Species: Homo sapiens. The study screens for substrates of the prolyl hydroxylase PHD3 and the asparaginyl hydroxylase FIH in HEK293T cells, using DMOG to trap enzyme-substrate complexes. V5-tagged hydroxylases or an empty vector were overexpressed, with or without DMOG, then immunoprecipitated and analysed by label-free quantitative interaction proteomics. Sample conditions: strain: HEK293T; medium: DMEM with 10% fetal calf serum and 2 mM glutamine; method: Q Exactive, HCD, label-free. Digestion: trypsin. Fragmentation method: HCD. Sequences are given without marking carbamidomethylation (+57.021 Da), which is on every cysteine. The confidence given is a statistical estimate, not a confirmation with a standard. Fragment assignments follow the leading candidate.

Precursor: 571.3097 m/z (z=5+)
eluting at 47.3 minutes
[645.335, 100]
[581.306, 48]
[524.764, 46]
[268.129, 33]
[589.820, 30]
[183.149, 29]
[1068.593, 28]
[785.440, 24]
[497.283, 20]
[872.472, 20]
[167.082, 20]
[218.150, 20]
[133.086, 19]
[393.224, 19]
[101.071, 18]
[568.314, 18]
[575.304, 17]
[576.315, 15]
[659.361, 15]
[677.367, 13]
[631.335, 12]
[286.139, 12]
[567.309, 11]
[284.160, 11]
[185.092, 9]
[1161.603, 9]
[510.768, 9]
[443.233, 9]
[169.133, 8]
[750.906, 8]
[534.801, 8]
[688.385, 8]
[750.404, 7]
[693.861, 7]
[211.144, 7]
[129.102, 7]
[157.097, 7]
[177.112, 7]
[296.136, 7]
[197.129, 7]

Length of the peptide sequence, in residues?
It contains 26 residues.

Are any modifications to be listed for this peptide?
Modifications to report: none.

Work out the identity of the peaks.
m/z 645.335: b11^2+
m/z 581.306: b10^2+
m/z 524.764: b9^2+
m/z 268.129: PST-H2O internal
m/z 183.149: PL-CO internal
m/z 1068.593: y10
m/z 785.440: y7
m/z 872.472: y8
m/z 167.082: PS-H2O internal
m/z 218.150: y2
m/z 393.224: y7^2+
m/z 101.071: Q immonium
m/z 575.304: y5
m/z 576.315: y11-H2O^2+
m/z 659.361: b6
m/z 677.367: y13^2+
m/z 286.139: PST internal
m/z 284.160: PVS internal
m/z 185.092: PS internal
m/z 1161.603: b10
m/z 443.233: b8^2+
m/z 169.133: PV-CO internal
m/z 750.906: b13^2+ isotope
m/z 534.801: y10^2+
m/z 688.385: y6
m/z 750.404: b13^2+
m/z 693.861: b12^2+
m/z 211.144: PL internal
m/z 129.102: y1-H2O
m/z 157.097: PS-CO internal
m/z 296.136: b3
m/z 197.129: PV internal

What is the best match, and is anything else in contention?
TGHILHPEYLQPLPSTPVSPIELDAK
Match probability: 99%

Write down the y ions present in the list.
y2, y5, y6, y7, y8, y10 and y13.

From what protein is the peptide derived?
Zinc finger protein 503 (ZNF503, Q96F45), residues 84 to 109.

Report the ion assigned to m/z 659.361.
m/z 659.361 is labelled b6, which refers to the first 6 residues (TGHILH), charge 1+.

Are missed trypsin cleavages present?
No.